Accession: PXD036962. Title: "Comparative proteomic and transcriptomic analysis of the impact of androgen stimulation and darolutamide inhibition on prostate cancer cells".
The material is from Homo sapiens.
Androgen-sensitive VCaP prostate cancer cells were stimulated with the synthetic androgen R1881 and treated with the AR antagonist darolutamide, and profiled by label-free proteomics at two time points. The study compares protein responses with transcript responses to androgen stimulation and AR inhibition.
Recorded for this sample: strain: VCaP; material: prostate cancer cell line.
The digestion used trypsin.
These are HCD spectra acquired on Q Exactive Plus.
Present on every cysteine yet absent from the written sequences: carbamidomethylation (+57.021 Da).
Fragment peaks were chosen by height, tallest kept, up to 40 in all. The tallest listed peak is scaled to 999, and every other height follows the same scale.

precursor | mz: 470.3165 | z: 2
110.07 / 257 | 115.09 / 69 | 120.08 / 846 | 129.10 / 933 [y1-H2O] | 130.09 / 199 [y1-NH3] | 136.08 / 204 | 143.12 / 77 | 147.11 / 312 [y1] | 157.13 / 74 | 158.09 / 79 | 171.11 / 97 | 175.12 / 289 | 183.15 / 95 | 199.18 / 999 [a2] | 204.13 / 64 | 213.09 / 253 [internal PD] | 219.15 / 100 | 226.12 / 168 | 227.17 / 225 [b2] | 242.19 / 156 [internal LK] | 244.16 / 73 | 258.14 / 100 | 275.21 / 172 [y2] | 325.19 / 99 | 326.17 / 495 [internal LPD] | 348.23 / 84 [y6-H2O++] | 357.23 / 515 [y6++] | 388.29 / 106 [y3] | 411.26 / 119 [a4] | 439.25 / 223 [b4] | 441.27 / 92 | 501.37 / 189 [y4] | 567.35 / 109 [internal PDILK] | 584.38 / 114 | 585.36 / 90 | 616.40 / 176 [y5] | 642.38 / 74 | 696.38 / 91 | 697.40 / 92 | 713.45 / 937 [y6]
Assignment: ILPDILKK
Confidence: confident
Elemental formula: C45H82N10O11
Calculated monoisotopic mass: 938.6165 Da
Intensity explained: 66%
Bonds covered: 6 of 7
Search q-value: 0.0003
Neutral mass: 938.618 Da
Residues whose order the peaks leave open: none